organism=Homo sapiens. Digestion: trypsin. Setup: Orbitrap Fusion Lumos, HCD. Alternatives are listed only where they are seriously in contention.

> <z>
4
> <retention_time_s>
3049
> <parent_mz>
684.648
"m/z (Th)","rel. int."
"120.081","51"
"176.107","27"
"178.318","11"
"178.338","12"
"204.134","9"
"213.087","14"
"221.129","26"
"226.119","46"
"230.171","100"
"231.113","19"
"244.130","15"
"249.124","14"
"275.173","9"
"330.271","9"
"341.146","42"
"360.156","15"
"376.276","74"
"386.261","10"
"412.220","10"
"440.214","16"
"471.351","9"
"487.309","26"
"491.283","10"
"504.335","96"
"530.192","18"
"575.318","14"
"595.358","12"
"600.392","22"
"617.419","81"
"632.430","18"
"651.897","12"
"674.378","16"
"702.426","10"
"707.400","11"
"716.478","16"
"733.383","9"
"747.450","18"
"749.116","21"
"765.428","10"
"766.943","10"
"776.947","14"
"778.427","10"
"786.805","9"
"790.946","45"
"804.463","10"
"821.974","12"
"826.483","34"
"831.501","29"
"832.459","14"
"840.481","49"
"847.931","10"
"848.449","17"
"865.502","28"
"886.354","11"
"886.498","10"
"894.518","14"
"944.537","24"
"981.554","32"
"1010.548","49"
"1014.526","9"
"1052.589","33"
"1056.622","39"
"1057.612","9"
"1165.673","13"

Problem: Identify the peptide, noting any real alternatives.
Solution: FTELK[+229.1629]GTGC[+57.0215]K[+229.1629]VPQDVLQK[+229.1629] [very strong, 99%]

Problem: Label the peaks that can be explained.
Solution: 230.171 (cleaved tag), 504.335 (y2), 617.419 (y3), 376.276 (y1), 120.081 (imm. F), 840.481 (b11^2+), 1010.548 (b14^2+), 226.119 (PQ internal), 790.946 (b10^2+), 341.146 (PQD internal), 1056.622 (y7), 831.501 (y5), 865.502 (y11^2+), 487.309 (y2-NH3), 221.129 (a2), 944.537 (y13^2+), 600.392 (y3-NH3), 749.116 (y14^3+), 231.113 (b2-H2O), 716.478 (y4), 440.214 (VPQD internal), 360.156 (b3-H2O), 249.124 (b2), 575.318 (GC[+57.0215]K[+229.1629] internal), 471.351 (LK[+229.1629] internal), 786.805 (y15^3+)

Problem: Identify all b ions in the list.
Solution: b2, b10, b11 and b14.

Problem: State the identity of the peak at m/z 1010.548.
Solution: m/z 1010.548 is due to b14^2+, that is, the first 14 residues (FTELKGTGCKVPQD), charge 2+.